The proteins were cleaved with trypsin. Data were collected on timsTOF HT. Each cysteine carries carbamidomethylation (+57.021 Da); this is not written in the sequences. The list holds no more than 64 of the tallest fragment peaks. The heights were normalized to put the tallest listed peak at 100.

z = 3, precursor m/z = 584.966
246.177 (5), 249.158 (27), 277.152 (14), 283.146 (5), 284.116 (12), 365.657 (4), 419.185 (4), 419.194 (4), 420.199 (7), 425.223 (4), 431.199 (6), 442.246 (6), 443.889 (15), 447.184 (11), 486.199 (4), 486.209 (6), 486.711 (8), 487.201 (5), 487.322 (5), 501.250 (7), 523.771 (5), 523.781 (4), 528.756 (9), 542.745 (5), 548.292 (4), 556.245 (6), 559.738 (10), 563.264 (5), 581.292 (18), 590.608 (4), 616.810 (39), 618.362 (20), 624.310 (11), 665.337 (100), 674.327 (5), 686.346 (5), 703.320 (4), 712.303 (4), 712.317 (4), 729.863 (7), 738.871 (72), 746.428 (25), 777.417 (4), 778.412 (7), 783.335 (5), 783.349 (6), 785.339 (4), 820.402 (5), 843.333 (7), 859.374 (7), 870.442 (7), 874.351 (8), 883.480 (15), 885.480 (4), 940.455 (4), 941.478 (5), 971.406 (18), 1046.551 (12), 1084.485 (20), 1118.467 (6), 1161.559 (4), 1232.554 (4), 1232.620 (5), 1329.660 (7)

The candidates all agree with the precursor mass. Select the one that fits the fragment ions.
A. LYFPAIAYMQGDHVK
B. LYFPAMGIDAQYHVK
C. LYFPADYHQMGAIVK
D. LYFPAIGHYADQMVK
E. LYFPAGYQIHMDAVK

C
Matched b and y ions: 10 for A, 10 for B, 17 for C, 10 for D and 12 for E.

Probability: 99%
Fragment ions: 246.18 (y2), 249.16 (a2), 277.15 (b2), 442.25 (y8 2+), 487.32 (y5), 523.78 (y9 2+), 581.29 (y10 2+), 616.81 (y11 2+), 618.36 (y6), 665.34 (y12 2+), 712.30 (int PADYHQ), 729.86 (y13-H2O 2+), 738.87 (y13 2+), 746.43 (y7), 820.40 (y14 2+), 883.48 (y8), 1046.55 (y9), 1161.56 (y10), 1232.62 (y11), 1329.66 (y12)